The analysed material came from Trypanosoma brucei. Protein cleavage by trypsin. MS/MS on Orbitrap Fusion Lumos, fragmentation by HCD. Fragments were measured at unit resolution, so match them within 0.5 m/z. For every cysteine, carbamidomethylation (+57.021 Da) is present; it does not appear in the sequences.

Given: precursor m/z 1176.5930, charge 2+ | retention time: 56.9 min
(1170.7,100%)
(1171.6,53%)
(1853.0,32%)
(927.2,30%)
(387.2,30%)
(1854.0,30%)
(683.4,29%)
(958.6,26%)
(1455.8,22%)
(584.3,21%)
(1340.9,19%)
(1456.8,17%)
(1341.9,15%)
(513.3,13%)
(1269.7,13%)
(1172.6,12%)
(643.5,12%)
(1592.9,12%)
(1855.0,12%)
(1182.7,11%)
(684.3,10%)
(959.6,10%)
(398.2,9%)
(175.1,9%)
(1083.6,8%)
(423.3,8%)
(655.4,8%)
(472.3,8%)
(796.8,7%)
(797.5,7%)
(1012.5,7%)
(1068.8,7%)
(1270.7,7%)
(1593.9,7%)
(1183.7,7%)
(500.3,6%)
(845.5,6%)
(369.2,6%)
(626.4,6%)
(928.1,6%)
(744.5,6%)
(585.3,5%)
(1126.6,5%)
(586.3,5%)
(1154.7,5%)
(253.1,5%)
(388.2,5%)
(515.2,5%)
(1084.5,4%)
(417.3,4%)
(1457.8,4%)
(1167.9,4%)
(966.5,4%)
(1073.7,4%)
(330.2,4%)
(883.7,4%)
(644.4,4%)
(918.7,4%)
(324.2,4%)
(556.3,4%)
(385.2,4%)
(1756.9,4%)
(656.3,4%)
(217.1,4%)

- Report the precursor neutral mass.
  2351.171 Da, i.e. (m/z − 1.00728) × 2.

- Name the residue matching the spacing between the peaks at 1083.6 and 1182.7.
  The spacing comes out at 99.1. That corresponds to valine (V), residue mass 99.1.

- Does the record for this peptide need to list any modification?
  Modifications to report: none.

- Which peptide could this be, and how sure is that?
  TDLGIPYHDAVPDLTTPELER
ID confidence: near certain
Competing matches: none

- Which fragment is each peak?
  * 1170.7 = y10
* 1171.6 = y10 13C
* 1853.0 = y16
* 927.2 = y16²⁺
* 387.2 = b4
* 1854.0 = y16 13C
* 958.6 = y8
* 1455.8 = y13
* 1340.9 = y12
* 1456.8 = y13 13C
* 1341.9 = y12 13C
* 1269.7 = y11
* 643.5 = y5
* 1592.9 = y14
* 1182.7 = b11
* 959.6 = y8 13C
* 175.1 = y1
* 1083.6 = b10
* 472.3 = a5
* 1012.5 = b9
* 1068.8 = y19²⁺
* 1270.7 = y11 13C
* 1593.9 = y14 13C
* 1183.7 = b11 13C
* 500.3 = b5
* 845.5 = y7
* 369.2 = b4-H2O
* 744.5 = y6
* 1154.7 = a11
* 388.2 = b4 13C
* 1084.5 = b10 13C
* 417.3 = y3
* 1167.9 = precursor-H2O²⁺
* 1073.7 = y9
* 330.2 = b3
* 644.4 = y5 13C
* 217.1 = b2

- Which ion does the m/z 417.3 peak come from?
  m/z 417.3 corresponds to y3, i.e. the last 3 residues (LER), charge 1+.

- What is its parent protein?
  Uncharacterized protein (Tb05.29K2.760, Q57VV7), residues 404 to 424.

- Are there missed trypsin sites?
  No, none.